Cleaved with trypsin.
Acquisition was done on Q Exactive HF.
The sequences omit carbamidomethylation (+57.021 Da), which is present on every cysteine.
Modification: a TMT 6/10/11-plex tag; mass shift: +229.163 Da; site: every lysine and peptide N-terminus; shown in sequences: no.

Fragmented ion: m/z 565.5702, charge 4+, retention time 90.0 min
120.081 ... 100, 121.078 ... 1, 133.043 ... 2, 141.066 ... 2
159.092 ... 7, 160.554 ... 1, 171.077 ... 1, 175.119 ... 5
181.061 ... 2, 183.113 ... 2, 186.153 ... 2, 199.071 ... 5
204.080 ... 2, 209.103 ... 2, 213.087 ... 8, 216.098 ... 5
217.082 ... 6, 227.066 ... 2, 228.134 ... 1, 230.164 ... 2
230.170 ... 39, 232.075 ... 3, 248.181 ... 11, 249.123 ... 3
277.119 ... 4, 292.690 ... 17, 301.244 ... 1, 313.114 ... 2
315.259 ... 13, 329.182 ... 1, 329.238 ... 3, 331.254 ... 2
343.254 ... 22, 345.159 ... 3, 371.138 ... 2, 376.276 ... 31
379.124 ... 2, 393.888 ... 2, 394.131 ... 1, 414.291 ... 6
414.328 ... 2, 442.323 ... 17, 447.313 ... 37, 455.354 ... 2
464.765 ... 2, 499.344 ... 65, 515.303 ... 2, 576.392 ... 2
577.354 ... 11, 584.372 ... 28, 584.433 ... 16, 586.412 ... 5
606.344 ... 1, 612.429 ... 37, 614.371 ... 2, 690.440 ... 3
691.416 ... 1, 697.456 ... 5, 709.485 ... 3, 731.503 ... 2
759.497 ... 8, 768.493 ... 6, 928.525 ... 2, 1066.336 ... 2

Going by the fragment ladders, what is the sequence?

The 4+ precursor at m/z 565.5702 corresponds to a neutral mass of 2258.252 Da.

In the y series, reading runs from the C-terminus and begins at water plus a proton (19.018):
y1 376.276: +357.258 = K(+229.16)
y2 447.313: +71.037 = A
y3 584.372: +137.059 = H
y4 697.456: +113.084 = L/I
y5 768.493: +71.037 = A
y6 928.525: +160.032 = C(+57.02)
MH+ exceeds the last y ion by 1330.73, corresponding to a gap (residues unknown)

The b-ion series, read from the N-terminus, with a start of 1.007 (one proton):
b1 343.254: +342.247 = L/I with the terminal +229.16
b2 442.323: +99.069 = V
b3 499.344: +57.021 = G
b4 612.429: +113.085 = L/I
b5 759.497: +147.068 = F

Across the two ladders, b 759.497 to the complement of y 928.525: 572.24 = a gap (residues unknown)

That gives LVGLF(572.24 Da)CALHAK; these steps do not settle the rest. I and L are not distinguished.

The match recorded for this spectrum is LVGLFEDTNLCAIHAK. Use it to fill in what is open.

Gap 572.24 -> EDTNL (572.244)
Calculated mass 2258.250 Da; observed 2258.252 Da.

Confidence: 0.99
Interpreted peaks:
- 120.081: imm. F
- 133.043: imm. C(cam)
- 199.071: int(DT-H2O)
- 204.080: int(CA-CO)
- 209.103: int(HA)
- 216.098: int(TN)
- 217.082: int(DT)
- 228.134: int(NL)
- 230.170: intact tag
- 232.075: int(CA)
- 249.123: int(FE-CO)
- 277.119: int(FE)
- 292.690: y3(2+)
- 315.259: a1
- 329.182: int(TNL)
- 343.254: b1
- 345.159: int(LCA)
- 376.276: y1
- 414.328: a2
- 442.323: b2
- 447.313: y2
- 464.765: y6(2+)
- 499.344: b3
- 584.372: y3
- 584.433: a4
- 612.429: b4
- 697.456: y4
- 731.503: a5
- 759.497: b5
- 768.493: y5
- 928.525: y6